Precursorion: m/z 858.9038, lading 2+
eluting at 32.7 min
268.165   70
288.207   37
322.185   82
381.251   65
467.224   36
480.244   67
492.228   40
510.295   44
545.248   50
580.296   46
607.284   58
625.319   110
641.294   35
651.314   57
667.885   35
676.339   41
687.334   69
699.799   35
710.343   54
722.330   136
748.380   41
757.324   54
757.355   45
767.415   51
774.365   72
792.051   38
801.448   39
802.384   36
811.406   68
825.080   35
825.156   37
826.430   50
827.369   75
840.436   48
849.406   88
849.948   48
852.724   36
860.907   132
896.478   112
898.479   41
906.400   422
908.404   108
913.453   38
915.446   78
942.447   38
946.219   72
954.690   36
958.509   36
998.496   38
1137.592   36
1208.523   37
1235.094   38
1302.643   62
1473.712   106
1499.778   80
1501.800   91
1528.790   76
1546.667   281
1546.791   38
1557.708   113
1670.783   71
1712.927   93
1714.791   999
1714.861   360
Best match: [Carbamidomethyl]-LPLEDWPQEDDFR [0.90]
Calculated mass: 1715.7791 Da; Mass error: +8.1 ppm; Share of listed intensity explained: 21%; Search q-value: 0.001; Taxon: Mus musculus; Neutral mass: 1715.793 Da; Order not fixed by the main ion series: P7-D11, F12-R13
Labelled peaks: b2 (268.165), y2 (322.185), b3 (381.251), b4 (510.295), b5 (625.319), int. PLEDW (641.294), b6 (811.406), y7 (906.400), y12 (1546.667)

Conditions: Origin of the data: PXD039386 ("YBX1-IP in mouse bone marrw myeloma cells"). The sample was taken from Mus musculus. Conditions of this sample: material: bone marrow myeloma cells; treatment: immunoprecipitation with anti-YBX1 antibody; extract: YBX1 immunoprecipitate, in-gel trypsin digest. Protease used: trypsin. Spectra were acquired by CID fragmentation; the instrument was Q Exactive HF.